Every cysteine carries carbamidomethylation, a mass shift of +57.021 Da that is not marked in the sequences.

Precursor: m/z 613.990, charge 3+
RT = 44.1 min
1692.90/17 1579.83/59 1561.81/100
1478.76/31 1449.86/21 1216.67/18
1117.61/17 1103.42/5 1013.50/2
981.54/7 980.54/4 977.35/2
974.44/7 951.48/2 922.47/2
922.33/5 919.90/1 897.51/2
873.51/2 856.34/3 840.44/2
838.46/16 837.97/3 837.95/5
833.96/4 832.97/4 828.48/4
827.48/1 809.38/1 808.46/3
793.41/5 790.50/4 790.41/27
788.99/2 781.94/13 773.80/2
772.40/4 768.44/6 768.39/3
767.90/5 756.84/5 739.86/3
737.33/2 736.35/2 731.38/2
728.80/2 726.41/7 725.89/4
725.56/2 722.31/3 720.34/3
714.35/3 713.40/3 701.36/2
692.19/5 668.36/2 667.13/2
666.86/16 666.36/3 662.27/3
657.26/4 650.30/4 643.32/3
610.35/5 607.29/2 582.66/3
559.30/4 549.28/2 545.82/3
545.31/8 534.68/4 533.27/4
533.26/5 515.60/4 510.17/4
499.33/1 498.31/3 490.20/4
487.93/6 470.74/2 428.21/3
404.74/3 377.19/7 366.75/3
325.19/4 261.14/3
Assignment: none found
Precursor neutral mass: 1838.948 Da

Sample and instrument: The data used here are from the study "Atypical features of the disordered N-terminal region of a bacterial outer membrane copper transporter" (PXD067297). Sample: Caulobacter vibrioides NA1000. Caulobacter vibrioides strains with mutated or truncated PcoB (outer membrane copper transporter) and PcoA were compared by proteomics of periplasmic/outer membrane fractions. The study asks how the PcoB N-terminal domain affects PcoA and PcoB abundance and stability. Recorded for this sample: strain: NA1000; medium: PYE. Peptides were produced with trypsin as the protease. Tandem mass spectra were obtained on timsTOF Pro.